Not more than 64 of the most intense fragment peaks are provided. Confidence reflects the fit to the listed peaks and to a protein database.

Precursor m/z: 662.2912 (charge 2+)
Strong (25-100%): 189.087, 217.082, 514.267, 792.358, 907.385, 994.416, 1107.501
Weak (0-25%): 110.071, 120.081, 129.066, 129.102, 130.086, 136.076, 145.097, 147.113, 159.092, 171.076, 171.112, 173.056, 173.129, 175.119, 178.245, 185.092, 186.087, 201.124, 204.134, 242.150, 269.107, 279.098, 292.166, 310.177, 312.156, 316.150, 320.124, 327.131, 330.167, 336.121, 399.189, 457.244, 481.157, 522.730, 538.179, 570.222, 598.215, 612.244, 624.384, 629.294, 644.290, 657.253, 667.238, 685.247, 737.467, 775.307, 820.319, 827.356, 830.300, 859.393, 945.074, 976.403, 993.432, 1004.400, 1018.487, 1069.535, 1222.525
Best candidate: TDISDYN(+0.98)GFYK
How sure: 99%
Molecular formula: C60H82N12O22; Error: +0.9 ppm; Bonds covered: 10 of 10; Source protein: NADH-quinone oxidoreductase subunit N (nuoN, A0A0T7APS3); Residues: 349-359; Protein's organism: Prevotella intermedia; Precursor neutral mass: 1322.568 Da
Labelled peaks: 147.113 = y1+; 310.177 = y2+; 457.244 = y3+; 514.267 = y4+; 629.294 = y5+; 792.358 = y6+; 907.385 = y7+; 994.416 = y8+; 1107.501 = y9+; 1222.525 = y10+; 217.082 = b2+; 330.167 = b3+; 129.102 = y1-H2O+; 130.086 = y1-NH3+; 292.166 = y2-H2O+; 976.403 = y8-H2O+; 312.156 = b3-H2O+; 399.189 = b4-H2O+; 189.087 = a2+; 173.056 = internal N(+0.98)G; 173.129 = internal IS-CO; 201.124 = internal IS; 279.098 = internal DY; 316.150 = internal DIS; 320.124 = internal N(+0.98)GF; 336.121 = internal YN(+0.98)G; 481.157 = internal SDYN(+0.98); 120.081 = F immonium; 136.076 = Y immonium

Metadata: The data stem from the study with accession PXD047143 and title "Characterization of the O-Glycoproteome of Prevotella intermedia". Species of origin: Prevotella intermedia ATCC 25611 = DSM 20706. Sample details: strain: ATCC 25611. The digesting enzyme was trypsin. Data acquired on Orbitrap Fusion Lumos.